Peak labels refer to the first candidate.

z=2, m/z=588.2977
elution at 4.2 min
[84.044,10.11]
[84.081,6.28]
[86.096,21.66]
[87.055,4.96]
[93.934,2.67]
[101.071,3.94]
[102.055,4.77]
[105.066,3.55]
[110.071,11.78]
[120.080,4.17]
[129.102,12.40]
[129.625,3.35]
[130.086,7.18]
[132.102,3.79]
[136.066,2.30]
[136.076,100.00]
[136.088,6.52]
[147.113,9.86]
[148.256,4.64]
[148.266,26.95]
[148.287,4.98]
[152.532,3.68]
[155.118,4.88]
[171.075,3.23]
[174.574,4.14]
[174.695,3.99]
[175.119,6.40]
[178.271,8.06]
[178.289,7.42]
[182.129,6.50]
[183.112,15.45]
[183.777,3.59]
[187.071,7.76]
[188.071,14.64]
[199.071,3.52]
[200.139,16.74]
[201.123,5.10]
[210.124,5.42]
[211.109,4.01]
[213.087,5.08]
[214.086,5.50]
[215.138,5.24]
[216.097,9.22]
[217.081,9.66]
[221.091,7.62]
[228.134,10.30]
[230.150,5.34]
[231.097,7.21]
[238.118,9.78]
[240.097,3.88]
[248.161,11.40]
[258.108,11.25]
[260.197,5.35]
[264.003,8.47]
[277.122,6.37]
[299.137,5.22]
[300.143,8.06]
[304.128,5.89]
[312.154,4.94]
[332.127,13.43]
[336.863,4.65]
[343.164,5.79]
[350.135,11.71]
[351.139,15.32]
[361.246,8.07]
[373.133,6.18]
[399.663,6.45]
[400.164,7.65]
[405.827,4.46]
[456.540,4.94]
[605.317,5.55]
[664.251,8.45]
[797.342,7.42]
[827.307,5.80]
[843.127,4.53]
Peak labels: 147.113 is y1; 248.161 is y2; 361.246 is y3; 605.317 is y5; 228.134 is b2; 129.102 is y1-18; 130.086 is y1-17; 230.150 is y2-18; 210.124 is b2-18; 211.109 is b2-17; 797.342 is b7-18; 101.071 is a1; 200.139 is a2; 84.044 is Imm-E-18; 84.081 is Imm-K-17; 86.096 is Imm-L/I; 102.055 is Imm-E
Peptide call: QVSQQEDITK (80%); else other (20%)
Observed mass: 1174.581 Da

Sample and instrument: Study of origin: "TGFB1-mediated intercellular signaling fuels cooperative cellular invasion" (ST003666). The origin of the sample is Homo sapiens. Conditions of this sample: material: conditioned medium; strain: follower subpopulation. The peptides result from digestion with trypsin. Peptides were fragmented with HCD and the spectra were recorded on Thermo Orbitrap Fusion Lumos Tribrid.